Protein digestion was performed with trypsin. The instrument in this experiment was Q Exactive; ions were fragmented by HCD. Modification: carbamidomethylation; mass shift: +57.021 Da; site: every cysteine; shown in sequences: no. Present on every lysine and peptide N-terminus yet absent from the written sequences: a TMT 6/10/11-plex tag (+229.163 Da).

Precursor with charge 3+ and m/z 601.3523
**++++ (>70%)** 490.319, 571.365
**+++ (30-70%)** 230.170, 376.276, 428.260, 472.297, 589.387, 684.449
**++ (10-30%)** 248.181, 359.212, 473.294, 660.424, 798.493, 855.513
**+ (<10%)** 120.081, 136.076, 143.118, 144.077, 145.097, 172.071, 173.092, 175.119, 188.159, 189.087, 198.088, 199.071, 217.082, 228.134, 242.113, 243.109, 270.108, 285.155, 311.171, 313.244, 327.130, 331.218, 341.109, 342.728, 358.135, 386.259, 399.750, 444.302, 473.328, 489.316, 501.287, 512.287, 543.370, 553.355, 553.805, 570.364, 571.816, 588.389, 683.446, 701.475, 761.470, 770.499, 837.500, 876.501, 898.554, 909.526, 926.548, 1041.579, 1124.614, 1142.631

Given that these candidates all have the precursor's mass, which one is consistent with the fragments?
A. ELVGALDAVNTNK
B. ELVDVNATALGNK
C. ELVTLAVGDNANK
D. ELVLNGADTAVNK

Answer: D

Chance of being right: 99%
Matched peaks:
* 144.08 = internal NG-CO
* 145.10 = internal TA-CO
* 172.07 = internal NG
* 173.09 = internal TA
* 189.09 = internal DT-CO
* 199.07 = internal DT-H2O
* 217.08 = internal DT
* 228.13 = internal LN
* 230.17 = whole tag
* 243.11 = internal NGA
* 285.16 = internal LNG
* 331.22 = a1
* 358.14 = internal NGAD
* 359.21 = b1
* 376.28 = y1
* 444.30 = a2
* 472.30 = b2
* 473.29 = y2-NH3
* 490.32 = y2
* 543.37 = a3
* 553.36 = b3-H2O
* 571.37 = b3
* 589.39 = y3
* 660.42 = y4
* 684.45 = b4
* 761.47 = y5
* 770.50 = a5
* 798.49 = b5
* 837.50 = b6-H2O
* 855.51 = b6
* 876.50 = y6
* 898.55 = a7
* 909.53 = b7-NH3
* 926.55 = b7
* 1041.58 = b8
* 1124.61 = b9-H2O
* 1142.63 = b9